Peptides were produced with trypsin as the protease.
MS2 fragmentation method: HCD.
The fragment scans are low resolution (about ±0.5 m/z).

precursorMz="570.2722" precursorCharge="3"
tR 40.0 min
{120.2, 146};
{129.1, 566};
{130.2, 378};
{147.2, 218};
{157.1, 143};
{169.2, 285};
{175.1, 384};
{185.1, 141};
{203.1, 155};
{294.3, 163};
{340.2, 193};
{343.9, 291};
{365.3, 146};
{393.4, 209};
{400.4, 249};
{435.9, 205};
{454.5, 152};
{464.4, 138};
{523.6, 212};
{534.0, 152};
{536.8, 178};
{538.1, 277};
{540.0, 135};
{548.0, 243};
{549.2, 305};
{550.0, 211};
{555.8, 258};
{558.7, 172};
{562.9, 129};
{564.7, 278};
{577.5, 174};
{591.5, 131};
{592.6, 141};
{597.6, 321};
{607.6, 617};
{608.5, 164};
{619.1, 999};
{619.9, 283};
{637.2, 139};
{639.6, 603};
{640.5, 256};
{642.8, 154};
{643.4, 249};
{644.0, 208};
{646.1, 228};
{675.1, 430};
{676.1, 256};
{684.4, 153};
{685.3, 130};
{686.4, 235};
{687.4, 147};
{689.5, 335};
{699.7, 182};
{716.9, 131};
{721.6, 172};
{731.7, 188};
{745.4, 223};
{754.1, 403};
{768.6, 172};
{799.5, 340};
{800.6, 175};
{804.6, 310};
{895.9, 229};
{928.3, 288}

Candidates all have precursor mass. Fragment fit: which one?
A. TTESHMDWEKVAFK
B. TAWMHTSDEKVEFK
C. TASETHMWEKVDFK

The peptide is TTESHMDWEKVAFK (A).

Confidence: 99%
Annotation: imm F (120.2), y1-H2O (129.1), y1 (147.2), a2 (175.1), b2-H2O (185.1), b2 (203.1), y2 (294.3), y3 (365.3), y7 2+ (454.5), y4 (464.4), y13 3+ (536.8), y9 2+ (577.5), y5 (592.6), y10 2+ (646.1), y11 2+ (689.5), y6 (721.6), y12 2+ (754.1), y13 2+ (804.6)